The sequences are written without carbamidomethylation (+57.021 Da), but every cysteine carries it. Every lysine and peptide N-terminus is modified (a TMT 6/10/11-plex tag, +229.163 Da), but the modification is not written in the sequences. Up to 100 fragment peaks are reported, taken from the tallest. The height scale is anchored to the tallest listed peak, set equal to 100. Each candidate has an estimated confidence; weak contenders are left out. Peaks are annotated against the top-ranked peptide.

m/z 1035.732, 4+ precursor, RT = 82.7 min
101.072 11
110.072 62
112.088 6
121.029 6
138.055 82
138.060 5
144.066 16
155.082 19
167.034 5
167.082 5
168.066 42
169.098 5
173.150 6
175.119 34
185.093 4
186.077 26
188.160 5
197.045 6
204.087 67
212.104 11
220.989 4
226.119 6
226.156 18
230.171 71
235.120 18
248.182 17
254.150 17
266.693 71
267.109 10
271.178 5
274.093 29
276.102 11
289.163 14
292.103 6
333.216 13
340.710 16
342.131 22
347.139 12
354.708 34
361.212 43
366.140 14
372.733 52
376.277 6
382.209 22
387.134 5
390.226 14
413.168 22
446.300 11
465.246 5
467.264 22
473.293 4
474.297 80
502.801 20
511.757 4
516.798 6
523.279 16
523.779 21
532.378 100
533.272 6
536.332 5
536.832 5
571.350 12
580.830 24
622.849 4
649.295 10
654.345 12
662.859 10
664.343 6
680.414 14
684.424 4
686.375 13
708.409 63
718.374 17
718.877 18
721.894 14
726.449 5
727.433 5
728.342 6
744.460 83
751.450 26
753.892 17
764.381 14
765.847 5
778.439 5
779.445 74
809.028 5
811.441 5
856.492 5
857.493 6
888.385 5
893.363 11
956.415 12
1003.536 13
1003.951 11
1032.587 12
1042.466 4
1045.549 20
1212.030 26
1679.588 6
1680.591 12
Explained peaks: y1 +R = 175.119, y2 +K = 532.378, y2++ = 266.693, y4 +PD = 744.460, y4++ = 372.733, y7 +GED = 1045.549, y7++ = 523.279, b1 +M = 361.212, b2 +L = 474.297, b3 +P = 571.350, b4 +H = 708.409, b4++ = 354.708, b5 +A = 779.445, b5++ = 390.226, b7++ +PG = 467.264, b8 +V = 1032.587, b8++ = 516.798, b9++ +Q = 580.830, b10++ +M(ox) = 654.345, b11++ +Q = 718.374, b12++ +A = 753.892, y4-H2O = 726.449, y4-NH3 = 727.433, y12-H3PO4++ = 765.847, y15-H3PO4++ = 956.415, y20-H3PO4++ = 1212.030, a1 = 333.216, a2 = 446.300, a4 = 680.414, a5 = 751.450, internal-PG = 155.082, internal-AP = 169.098, internal-APG = 226.119, internal-PH = 235.120, internal-PGV = 254.150, internal-HE = 267.109, internal-QM(ox) = 276.102, internal-PED = 342.131, internal-M(ox)QA = 347.139, internal-PGVQ = 382.209, internal-PEDA = 413.168, internal-DK = 473.293, internal-PEDAVH = 649.295, imm(Q) = 101.072, imm(H) = 110.072, imm(R-NH3) = 112.088, tag ion = 230.171, b11++ 13C = 718.877
Candidate: MLPHAPGVQM(ox)QAIPEDAVHEDS(ph)GDEDGEDPDKR (confidence 0.99)
PTMs: oxidation on M10 and phosphorylation on S22 | Formula: C164[13C]8H270N45[15N]2O65PS2 | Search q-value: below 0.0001 | Species: Mus musculus | Measured neutral mass: 4138.899 Da

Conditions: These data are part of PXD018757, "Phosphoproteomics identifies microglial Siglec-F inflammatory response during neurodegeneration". The sample analysed here came from Mus musculus. Conditions of this sample: method: TMT labelled, phosphopeptide enrichment, LC-MS/MS. Protein digestion was performed with trypsin. For these spectra the fragmentation method was HCD.